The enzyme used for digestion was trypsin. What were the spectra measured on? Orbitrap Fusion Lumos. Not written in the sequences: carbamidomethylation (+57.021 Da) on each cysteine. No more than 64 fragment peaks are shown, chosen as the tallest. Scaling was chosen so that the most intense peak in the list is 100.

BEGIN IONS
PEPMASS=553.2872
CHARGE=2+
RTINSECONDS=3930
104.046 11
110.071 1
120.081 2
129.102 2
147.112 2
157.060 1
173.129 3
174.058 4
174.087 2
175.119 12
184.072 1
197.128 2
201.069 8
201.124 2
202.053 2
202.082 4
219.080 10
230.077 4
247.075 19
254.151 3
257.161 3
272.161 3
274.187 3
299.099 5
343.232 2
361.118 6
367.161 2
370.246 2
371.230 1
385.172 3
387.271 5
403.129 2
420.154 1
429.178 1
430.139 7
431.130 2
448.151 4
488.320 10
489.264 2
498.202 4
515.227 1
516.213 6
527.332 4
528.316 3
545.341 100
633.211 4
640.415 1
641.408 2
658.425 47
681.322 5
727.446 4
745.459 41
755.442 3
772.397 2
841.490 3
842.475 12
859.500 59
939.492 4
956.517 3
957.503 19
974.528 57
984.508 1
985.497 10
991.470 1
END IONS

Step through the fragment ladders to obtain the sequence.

Charge 2+ and m/z 553.2872 put the neutral mass of the precursor at 1104.560 Da.

Reading the y ions from the C-terminus, with water plus a proton (19.018) as the start:
y1 175.119: +156.101 = R
y2 274.187: +99.068 = V
y3 387.271: +113.084 = L/I
y4 488.320: +101.049 = T
y5 545.341: +57.021 = G
y6 658.425: +113.084 = L/I
y7 745.459: +87.034 = S
y8 859.500: +114.041 = N
y9 974.528: +115.028 = D
Step from the final y ion to the whole peptide (MH+): 131.04 = M

The b-ion series, read from the N-terminus, with a start of 1.007 (one proton):
b2 247.075: +246.068 = tentatively D + M, order unknown
b3 361.118: +114.043 = N
b4 448.151: +87.033 = S

The matched sequence, MDNSLGTLVR, has a theoretical mass of 1104.560 Da. The ladders do not distinguish L from I.

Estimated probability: 0.99
Fragment matches: 175.119 [y1], 274.187 [y2], 387.271 [y3], 488.320 [y4], 545.341 [y5], 658.425 [y6], 745.459 [y7], 859.500 [y8], 974.528 [y9], 247.075 [b2], 361.118 [b3], 448.151 [b4], 257.161 [y2-NH3], 370.246 [y3-NH3], 527.332 [y5-H2O], 528.316 [y5-NH3], 640.415 [y6-H2O], 727.446 [y7-H2O], 841.490 [y8-H2O], 842.475 [y8-NH3], 956.517 [y9-H2O], 957.503 [y9-NH3], 430.139 [b4-H2O], 219.080 [a2], 420.154 [a4], 173.129 [int SL-CO], 174.087 [int NS-CO], 184.072 [int NS-H2O], 201.124 [int SL], 202.082 [int NS], 230.077 [int DN], 254.151 [int LGT-H2O], 272.161 [int LGT], 371.230 [int GTLV]